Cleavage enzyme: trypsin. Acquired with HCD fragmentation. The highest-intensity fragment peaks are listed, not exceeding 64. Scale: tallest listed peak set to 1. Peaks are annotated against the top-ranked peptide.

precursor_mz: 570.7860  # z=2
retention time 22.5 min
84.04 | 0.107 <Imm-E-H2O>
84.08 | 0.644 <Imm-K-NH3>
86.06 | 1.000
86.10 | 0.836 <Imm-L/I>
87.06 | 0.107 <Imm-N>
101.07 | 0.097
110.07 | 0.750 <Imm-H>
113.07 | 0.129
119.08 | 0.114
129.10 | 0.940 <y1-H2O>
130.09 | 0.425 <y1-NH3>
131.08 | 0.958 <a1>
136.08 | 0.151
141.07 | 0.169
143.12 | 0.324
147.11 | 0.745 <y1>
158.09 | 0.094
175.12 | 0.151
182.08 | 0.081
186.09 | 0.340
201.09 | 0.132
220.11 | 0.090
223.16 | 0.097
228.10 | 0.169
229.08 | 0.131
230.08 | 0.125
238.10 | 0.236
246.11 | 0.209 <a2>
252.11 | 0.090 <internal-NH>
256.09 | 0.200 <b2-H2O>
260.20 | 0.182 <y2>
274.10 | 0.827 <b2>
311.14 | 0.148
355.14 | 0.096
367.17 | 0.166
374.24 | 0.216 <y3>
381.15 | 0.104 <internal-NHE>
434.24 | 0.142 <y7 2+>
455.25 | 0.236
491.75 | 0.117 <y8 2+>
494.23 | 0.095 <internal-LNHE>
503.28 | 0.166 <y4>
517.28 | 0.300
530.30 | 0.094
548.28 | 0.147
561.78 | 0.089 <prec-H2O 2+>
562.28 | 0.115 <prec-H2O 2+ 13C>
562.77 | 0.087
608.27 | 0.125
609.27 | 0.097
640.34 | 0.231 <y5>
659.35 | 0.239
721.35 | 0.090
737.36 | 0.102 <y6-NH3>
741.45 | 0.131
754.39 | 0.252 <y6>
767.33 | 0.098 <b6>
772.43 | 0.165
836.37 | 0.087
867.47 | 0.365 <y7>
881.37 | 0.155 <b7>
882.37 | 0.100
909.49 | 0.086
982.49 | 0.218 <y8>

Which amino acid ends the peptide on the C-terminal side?
K, lysine.

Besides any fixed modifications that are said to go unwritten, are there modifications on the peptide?
Yes, the peptide carries carbamidomethylation on the N-terminus.

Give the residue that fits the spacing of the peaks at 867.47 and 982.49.
The distance between the peaks is 115.02, which fits the residue mass of aspartate (D), 115.03.

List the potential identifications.
[+57.0215]-TDLNHENLK, 85%

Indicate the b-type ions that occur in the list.
b2, b6 and b7.

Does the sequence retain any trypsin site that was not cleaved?
No site was missed.